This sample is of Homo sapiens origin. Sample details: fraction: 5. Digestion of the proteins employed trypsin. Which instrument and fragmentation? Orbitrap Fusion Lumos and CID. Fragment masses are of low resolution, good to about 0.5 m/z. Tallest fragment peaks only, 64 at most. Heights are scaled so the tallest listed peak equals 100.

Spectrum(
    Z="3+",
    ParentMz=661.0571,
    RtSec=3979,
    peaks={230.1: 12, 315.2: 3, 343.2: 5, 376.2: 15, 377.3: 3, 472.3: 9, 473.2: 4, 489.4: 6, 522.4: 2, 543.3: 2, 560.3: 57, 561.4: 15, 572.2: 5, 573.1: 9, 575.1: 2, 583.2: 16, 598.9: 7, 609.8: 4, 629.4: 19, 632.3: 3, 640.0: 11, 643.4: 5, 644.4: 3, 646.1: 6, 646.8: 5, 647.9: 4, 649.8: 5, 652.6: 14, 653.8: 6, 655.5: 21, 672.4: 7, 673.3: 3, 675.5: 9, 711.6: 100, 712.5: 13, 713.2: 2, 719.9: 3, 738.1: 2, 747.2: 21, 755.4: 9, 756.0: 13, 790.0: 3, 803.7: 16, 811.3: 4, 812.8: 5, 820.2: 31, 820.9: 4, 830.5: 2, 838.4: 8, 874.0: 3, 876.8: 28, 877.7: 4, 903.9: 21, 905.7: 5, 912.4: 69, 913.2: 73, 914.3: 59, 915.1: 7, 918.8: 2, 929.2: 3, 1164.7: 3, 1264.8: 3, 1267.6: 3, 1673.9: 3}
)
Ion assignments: 376.2 = y1 +K(+229.16); 489.4 = y2 +I; 560.3 = y3 +A; 675.5 = y4 +D; 838.4 = y5 +Y; 655.5 = y7^2 +NK(+229.16); 719.9 = y8^2 +E; 755.4 = y9^2 +A; 820.2 = y10^2 +E; 343.2 = b1 +(+229.16)-I; 543.3 = b3 +EA; 672.4 = b4 +E; 572.2 = b6^2 +NK(+229.16); 711.6 = b8^2 +YD; 747.2 = b9^2 +A; 803.7 = b10^2 +I; 315.2 = a1; 472.3 = b2 or y2-NH3; 377.3 = y1+i; 561.4 = y3+i; 673.3 = b4+i
Putative peptide: (+229.16)-IEAENK(+229.16)YDAIK(+229.16) (confident)
Monoisotopic mass: 1980.1500 Da
Explained intensity: 43%
Bonds covered: 9 of 10
Protein: Structural maintenance of chromosomes protein 6 (SMC6, Q96SB8)
Protein positions: 774-784
Species: Homo sapiens
Measured neutral mass: 1980.149 Da